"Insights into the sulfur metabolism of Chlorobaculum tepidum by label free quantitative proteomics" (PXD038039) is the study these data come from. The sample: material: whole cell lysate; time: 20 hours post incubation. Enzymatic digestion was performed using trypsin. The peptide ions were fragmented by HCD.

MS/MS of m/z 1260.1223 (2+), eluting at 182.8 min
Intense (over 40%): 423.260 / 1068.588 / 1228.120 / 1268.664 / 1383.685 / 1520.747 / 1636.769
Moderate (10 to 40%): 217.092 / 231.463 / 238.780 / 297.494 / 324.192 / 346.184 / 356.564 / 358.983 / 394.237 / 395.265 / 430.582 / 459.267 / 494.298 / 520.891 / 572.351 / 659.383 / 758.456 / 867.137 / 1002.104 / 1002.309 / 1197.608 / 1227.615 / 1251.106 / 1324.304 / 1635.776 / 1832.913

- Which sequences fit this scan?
  1. QVIVAEMLDHDAEFYVSIIGNR (prob. 0.90)

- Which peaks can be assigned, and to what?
  1268.664 y11, 423.260 b4-NH3, 1068.588 y9, 1520.747 y13, 1383.685 y12, 1636.769 y14 iso1, 659.383 y6, 1635.776 y14, 494.298 b5-NH3, 324.192 b3-NH3, 346.184 y3, 459.267 y4, 572.351 y5, 758.456 y7

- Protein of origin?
  Citrate lyase, subunit1 (CT1089, Q8KDG1), residues 92 to 113.

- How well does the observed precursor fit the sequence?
  Expected m/z 1260.1336; deviation -9.0 ppm.

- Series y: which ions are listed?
  y3, y4, y5, y6, y7, y9, y11, y12, y13 and y14.

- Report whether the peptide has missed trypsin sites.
  Missed cleavages: none.